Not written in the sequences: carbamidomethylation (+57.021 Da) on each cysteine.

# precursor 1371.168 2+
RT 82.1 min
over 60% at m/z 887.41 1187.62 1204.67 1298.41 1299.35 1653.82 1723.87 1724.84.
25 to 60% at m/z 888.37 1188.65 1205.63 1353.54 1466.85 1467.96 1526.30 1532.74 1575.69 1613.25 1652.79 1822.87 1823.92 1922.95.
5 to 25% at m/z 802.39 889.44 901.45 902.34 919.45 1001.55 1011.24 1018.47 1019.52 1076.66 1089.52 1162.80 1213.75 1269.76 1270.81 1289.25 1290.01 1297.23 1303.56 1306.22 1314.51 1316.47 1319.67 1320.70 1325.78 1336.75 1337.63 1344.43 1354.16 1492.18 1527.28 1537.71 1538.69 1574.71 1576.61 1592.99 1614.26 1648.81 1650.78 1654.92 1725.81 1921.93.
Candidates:
#1 CGVTTSDVVVAGEFDQGSSSEKIQKL [90%]
Mods: only the fixed ones
Molecular formula: C115H189N31O44S
Matched intensity: 46%
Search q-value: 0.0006
Neutral mass: 2740.321 Da
Cleavage: one end was not made by the enzyme
What each peak is: y16 1723.87, y16 iso1 1724.84, y11 1204.67, y11-17 1187.62, y15 1652.79, y17 iso1 1823.92, y17 1822.87, y11 iso1 1205.63, y11-17 iso1 1188.65, y13 iso1 1467.96, y13 1466.85, b15 iso1 1538.69, b10 1018.47, b15 1537.71, y10 1076.66, y12 1319.67, b9 919.45, b9-18 901.45, y19^2+ 1011.24, y9-18 1001.55, b8-18 802.39, y12 iso1 1320.70, y18 1921.93, y22^2+ 1162.80, b11 1089.52, b16-17 1648.81

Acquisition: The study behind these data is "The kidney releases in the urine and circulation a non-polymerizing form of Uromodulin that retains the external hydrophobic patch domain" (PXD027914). The sample under study is from Homo sapiens. Experimental condition: method: Orbitrap Fusion Lumos, chymotrypsin digest, CID. Protease: chymotrypsin. Note that fragmentation was by CID. Fragment tolerance: 0.5 m/z.